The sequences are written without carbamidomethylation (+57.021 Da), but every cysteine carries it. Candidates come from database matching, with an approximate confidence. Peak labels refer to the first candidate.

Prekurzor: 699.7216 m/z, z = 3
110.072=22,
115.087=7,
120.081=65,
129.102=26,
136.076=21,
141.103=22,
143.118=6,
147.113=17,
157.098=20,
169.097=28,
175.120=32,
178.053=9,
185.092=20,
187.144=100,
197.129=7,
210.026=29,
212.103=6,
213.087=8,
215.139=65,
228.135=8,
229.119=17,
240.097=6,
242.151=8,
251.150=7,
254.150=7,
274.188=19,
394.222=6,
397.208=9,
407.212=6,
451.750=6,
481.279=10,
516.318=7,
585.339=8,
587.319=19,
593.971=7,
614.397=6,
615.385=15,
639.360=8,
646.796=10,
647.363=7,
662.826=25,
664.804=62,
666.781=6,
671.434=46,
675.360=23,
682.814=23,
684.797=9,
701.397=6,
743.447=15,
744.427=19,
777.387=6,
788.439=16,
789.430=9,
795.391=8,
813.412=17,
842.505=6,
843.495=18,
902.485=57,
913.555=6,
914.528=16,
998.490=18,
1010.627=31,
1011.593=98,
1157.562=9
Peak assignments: y1 +R (175.120), y2 +V (274.188), y4 +LQ[Deamidated] (516.318), y5 +V (615.385), y6 +E (744.427), y7 +V (843.495), y8 +A (914.528), y9 +P (1011.593), b7 (675.360), b8 +L (788.439), b9 +N (902.485), b9++ (451.750), a2 (143.118), a7 (647.363), internal PGV (254.150), internal PAVE (397.208), internal PGVLN (481.279), Imm-H (110.072)
Best hit: IGNHPGVLNPSPAVEVLQ[Deamidated]VR (99%)
Elemental formula: C93H153N27O28
Mass error: +2.4 ppm
Share of listed intensity explained: 31%
Bond coverage: 11 of 19
From protein: Nuclear pore membrane glycoprotein 210-like (NUP210L, Q5VU65)
Species: Homo sapiens
Measured neutral mass: 2096.143 Da

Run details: The biological source of the sample is Homo sapiens. Sample details: material: ejaculated spermatozoa. Protein digestion was performed with trypsin. Fragmentation was carried out by HCD.